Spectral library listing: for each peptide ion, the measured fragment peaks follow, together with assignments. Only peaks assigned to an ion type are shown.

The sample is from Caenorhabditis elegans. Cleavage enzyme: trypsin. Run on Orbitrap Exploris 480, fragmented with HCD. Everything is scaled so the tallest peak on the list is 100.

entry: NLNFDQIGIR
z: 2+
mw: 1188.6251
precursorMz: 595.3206
mz: [120.0801,143.1167,171.1118,175.1184,200.1381,211.1071,228.1328,234.1225,244.0904,262.1187,325.1473,342.1765,345.2210,458.3061,586.3659,701.3903,848.4573,945.4776,962.5005,1075.5892]
intensity: [15.44,3.86,3.69,16.04,98.34,4.57,34.20,4.75,2.77,4.16,3.61,9.46,23.69,9.28,23.97,28.37,47.34,13.39,100.00,3.45]
assignment: ["imm(F)","int IG-CO","int IG","y1","a2","b2-NH3","b2","int NF-CO","int DQ","int NF","b3-NH3","b3","y3","y4","y5","y6","y7","y8-NH3","y8","y9"]
Match confidence: 99%

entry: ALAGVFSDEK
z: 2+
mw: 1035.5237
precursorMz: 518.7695
mz: [120.0801,129.1017,130.0849,147.1118,157.0960,157.1328,185.1277,228.1318,235.1045,256.1625,258.1412,276.1516,313.1838,391.1776,478.2162,510.2574,625.2811,781.3693,835.3946,852.4059]
intensity: [58.66,34.06,12.30,20.13,4.80,100.00,52.43,7.43,9.28,4.43,7.81,6.40,3.88,7.20,12.95,6.11,34.25,38.37,4.79,73.79]
assignment: ["imm(F)","y1-H2O","y1-NH3","y1","int GV","a2","b2","int AGV","int FS","b3","y2-H2O","y2","b4","y3","y4","parent-NH3 2+","y5","y7","y8-NH3","y8"]
Match confidence: 99%